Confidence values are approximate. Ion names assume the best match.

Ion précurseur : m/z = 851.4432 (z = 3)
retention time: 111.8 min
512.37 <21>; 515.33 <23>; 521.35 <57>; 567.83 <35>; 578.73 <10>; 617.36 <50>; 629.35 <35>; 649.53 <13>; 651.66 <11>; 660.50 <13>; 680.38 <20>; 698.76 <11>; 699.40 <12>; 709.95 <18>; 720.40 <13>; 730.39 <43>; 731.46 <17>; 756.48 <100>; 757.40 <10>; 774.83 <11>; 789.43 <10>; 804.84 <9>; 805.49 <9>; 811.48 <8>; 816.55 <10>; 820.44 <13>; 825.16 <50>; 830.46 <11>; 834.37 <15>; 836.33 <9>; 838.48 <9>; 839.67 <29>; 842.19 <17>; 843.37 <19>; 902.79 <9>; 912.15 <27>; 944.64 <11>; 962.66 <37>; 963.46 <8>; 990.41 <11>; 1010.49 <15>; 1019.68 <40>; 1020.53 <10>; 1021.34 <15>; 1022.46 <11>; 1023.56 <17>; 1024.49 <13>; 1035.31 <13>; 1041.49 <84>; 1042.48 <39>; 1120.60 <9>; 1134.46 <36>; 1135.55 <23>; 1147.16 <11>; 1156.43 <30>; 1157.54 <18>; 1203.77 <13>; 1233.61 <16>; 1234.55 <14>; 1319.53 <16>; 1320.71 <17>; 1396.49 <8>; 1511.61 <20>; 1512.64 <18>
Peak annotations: [(515.33, "y(5)"), (521.35, "y(10) 2+"), (567.83, "b(10) 2+"), (578.73, "y(11) 2+"), (617.36, "b(11) 2+"), (629.35, "y(6)"), (660.50, "y(12) 2+"), (698.76, "b(12) 2+"), (709.95, "y(13) 2+"), (730.39, "y(7)"), (731.46, "y(7) iso1"), (756.48, "b(13) 2+"), (804.84, "b(14) 2+"), (843.37, "y(8)"), (912.15, "b(16) 2+"), (962.66, "b(17) 2+"), (1010.49, "b(18)-H2O 2+"), (1019.68, "b(18) 2+"), (1021.34, "b(9)"), (1022.46, "b(9) iso1"), (1041.49, "y(10)"), (1042.48, "y(10) iso1"), (1134.46, "b(10)"), (1135.55, "b(10) iso1"), (1147.16, "b(21) 2+"), (1156.43, "y(11)"), (1157.54, "y(11) iso1"), (1203.77, "b(22) 2+"), (1233.61, "b(11)"), (1234.55, "b(11) iso1"), (1319.53, "y(12)"), (1511.61, "b(13)"), (1512.64, "b(13) iso1")]
Best candidate: VSLDDKEAYIVYDPTLTNPGTLK (99%)
Theoretical neutral mass: 2551.3058 Da
Precursor mass error: +0.8 ppm
Intensity explained: 68%
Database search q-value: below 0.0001

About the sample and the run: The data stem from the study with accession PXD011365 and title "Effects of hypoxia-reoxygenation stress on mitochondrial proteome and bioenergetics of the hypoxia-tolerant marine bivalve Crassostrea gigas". Source species: Magallana gigas. Recorded for this sample: material: gill mitochondria; extract: phosphoprotein-enriched mitochondrial proteins. The digesting enzyme was trypsin. The data were collected using CID fragmentation. Fragment m/z values are accurate only to about 0.5.